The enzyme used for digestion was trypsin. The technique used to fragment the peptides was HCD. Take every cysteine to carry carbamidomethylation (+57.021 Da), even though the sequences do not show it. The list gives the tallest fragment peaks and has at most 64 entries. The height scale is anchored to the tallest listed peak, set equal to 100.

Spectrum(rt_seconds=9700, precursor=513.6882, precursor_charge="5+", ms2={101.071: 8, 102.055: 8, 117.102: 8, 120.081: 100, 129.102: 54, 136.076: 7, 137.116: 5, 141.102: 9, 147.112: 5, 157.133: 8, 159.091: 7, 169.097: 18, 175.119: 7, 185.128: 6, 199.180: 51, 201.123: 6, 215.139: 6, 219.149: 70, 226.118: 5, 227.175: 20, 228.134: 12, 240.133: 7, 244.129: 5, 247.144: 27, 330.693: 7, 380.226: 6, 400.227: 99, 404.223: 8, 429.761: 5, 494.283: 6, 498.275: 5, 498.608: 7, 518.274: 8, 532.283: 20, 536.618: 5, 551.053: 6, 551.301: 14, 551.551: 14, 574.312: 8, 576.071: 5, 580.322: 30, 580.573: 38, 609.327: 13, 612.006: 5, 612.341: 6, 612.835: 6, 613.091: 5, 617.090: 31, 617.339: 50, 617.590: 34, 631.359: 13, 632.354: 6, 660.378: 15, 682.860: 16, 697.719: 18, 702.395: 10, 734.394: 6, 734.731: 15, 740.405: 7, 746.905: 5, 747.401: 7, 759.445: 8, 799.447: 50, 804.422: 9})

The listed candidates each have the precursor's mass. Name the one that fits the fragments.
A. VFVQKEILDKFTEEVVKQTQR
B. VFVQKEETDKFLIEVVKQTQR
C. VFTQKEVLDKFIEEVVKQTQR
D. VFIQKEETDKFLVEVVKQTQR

VFVQKEILDKFTEEVVKQTQR, option A. b and y ions matched to peaks: 20 for A, 13 for B, 10 for C and 10 for D.

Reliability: 0.99
Assignments:
175.119  y1
404.223  y3
532.283  y4
660.378  y5
330.693  y5++
759.445  y6
380.226  y6++
429.761  y7++
494.283  y8++
609.327  y10++
682.860  y11++
746.905  y12++
498.275  y12+++
804.422  y13++
536.618  y13+++
574.312  y14+++
612.006  y15+++
697.719  y17+++
740.405  y18+++
247.144  b2
219.149  a2
101.071  immonium Q
102.055  immonium E
120.081  immonium F
498.608  y12+++ iso1
612.341  y15+++ iso1
747.401  y12++ iso1